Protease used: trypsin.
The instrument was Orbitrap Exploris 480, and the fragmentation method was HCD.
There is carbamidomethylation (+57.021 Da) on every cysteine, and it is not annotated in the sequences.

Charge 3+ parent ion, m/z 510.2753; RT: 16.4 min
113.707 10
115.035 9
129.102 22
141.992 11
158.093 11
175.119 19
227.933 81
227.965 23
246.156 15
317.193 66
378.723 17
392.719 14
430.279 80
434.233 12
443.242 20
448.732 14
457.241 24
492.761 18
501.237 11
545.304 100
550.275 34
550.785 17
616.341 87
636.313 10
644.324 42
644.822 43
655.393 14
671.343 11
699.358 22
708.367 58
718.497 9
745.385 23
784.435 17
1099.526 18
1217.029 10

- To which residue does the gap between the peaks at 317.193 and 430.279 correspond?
  The spacing of 113.086 matches leucine or isoleucine (L/I), whose residue mass is 113.084.

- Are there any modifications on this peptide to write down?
  No modifications to list.

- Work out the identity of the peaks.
  545.304 (y5) | 616.341 (y6) | 430.279 (y4) | 317.193 (y3) | 708.367 (y12^2+) | 644.822 (y11^2+ isotope) | 644.324 (y11^2+) | 550.275 (b9^2+) | 457.241 (b7^2+) | 745.385 (y7) | 699.358 (y12-H2O^2+) | 175.119 (y1) | 492.761 (b8^2+) | 784.435 (b6) | 246.156 (y2) | 448.732 (b7-NH3^2+) | 392.719 (b6^2+) | 655.393 (b5) | 158.093 (y1-NH3)

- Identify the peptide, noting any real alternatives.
    LKREQEEADIAAR | 0.99